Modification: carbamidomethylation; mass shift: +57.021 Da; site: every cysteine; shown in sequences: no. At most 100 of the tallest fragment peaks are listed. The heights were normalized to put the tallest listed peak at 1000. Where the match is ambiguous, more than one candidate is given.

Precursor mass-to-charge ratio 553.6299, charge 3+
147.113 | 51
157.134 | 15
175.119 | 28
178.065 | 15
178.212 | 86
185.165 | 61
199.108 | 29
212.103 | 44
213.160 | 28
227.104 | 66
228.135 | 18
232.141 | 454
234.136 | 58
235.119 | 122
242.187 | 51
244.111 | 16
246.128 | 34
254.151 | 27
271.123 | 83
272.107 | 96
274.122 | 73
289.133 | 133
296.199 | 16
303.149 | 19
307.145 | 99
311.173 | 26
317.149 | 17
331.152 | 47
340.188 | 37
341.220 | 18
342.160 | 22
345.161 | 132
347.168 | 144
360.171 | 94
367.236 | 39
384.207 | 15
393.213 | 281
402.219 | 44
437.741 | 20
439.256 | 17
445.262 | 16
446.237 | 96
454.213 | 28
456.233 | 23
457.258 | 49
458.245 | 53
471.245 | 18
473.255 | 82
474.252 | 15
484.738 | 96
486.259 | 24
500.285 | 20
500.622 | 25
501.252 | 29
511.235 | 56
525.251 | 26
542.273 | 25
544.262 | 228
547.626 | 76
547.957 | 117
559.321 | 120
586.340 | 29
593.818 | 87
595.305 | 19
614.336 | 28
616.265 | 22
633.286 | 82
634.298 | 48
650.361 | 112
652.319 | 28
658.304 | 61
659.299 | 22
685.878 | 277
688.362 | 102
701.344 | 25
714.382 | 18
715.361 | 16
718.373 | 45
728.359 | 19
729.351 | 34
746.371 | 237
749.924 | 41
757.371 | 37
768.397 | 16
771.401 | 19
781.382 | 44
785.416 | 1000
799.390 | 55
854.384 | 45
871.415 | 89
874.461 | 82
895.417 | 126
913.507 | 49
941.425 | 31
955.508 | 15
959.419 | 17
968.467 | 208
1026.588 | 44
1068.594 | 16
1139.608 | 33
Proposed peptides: {"CKALCLKPELVN(deam)GR": "tentative", "CKALCLKPEIVN(deam)GR": "tentative"}
The I/L forms fit the peaks equally well.
Neutral mass: 1657.868 Da
Annotated peaks for the first candidate: y7 (785.42); y2 (232.14); y7²⁺ (393.21); y12²⁺ (685.88); b6 (746.37); y3 (347.17); b2 (289.13); internal ALC (345.16); y5 (559.32); parent-NH3³⁺ (547.96); y11²⁺ (650.36); y6 (688.36); b2-NH3 (272.11); y4 (446.24); b3 (360.17); y10²⁺ (593.82); b2-H2O (271.12); b7 (874.46); b5 (633.29); b4 (473.26); parent-H2O³⁺ (547.63); internal LC (274.12); internal PE (227.10); internal LV-CO (185.17); internal ALCL (458.25); internal LK (242.19); y8 (913.51); y8²⁺ (457.26); a6 (718.37); internal CLK (402.22); y9 (1026.59); y13²⁺ (749.92); internal PEL (340.19); internal LC-CO (246.13); internal PE-CO (199.11); y1 (175.12); internal LV (213.16); y13³⁺ 13C (500.62); b9-NH3²⁺ (542.27); b8²⁺ (486.26); b4-NH3 (456.23); b3-H2O (342.16); b5-NH3 (616.27); y13³⁺ (500.29); b7²⁺ (437.74); b6-H2O (728.36); b5²⁺ (317.15); internal PELV (439.26); y7-NH3 (768.40); a4 (445.26); y7-H2O²⁺ (384.21)

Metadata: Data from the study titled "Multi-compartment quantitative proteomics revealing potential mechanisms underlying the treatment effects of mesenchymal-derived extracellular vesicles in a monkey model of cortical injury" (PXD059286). Source species: Macaca mulatta. Experimental condition: material: depleted plasma; health: cortical injury of primary motor cortex; time: 14 days after injury (before second infusion). Protein digestion was performed with trypsin. Instrument: Orbitrap Fusion Lumos; fragmentation: HCD.